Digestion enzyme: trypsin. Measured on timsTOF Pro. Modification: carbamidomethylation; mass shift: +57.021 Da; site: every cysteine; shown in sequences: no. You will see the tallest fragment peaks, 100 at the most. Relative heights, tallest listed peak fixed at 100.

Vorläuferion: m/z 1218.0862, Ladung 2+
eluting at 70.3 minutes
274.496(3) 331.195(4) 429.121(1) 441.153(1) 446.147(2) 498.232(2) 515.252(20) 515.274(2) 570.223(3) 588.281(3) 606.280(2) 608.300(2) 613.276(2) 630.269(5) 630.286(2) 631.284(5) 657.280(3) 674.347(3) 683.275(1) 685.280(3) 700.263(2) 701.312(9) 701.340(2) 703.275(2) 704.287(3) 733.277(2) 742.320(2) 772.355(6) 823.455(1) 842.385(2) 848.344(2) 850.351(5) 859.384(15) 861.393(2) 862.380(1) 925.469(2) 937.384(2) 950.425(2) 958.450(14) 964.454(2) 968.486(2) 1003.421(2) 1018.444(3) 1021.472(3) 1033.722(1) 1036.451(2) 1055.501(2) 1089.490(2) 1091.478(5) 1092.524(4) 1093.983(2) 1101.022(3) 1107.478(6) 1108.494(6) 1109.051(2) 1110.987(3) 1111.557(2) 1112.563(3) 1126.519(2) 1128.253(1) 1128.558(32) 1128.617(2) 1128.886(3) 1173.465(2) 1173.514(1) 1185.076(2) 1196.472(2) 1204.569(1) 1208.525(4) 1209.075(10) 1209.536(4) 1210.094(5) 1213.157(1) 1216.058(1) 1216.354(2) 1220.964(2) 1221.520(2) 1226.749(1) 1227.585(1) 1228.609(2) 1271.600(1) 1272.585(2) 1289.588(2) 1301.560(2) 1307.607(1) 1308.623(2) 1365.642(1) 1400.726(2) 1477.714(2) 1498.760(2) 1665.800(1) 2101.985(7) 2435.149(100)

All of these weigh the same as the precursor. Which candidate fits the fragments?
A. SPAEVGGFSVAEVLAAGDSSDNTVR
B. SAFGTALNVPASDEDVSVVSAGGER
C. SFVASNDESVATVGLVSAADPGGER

Candidate C. Matched fragment ions of the b and y series: 2 for A, 1 for B and 18 for C.

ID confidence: secure, 99%
Fragment ions:
446.147: SNDE internal
498.232: y5-NH3
515.252: y5
588.281: b6-H2O
606.280: b6
630.286: y6
701.312: y7
704.287: b7-NH3
772.355: y8
850.351: b8
859.384: y9
937.384: b9
958.450: y10
1018.444: b10-H2O
1036.451: b10
1089.490: b11-H2O
1092.524: y23-NH3^2
1101.022: y23^2
1107.478: b11
1128.558: y12
1208.525: b12
1209.075: prec-H2O^2
1209.536: b12 13C
1289.588: b13-H2O
1307.607: b13
1477.714: b15
1498.760: y16
2101.985: y22
2435.149: prec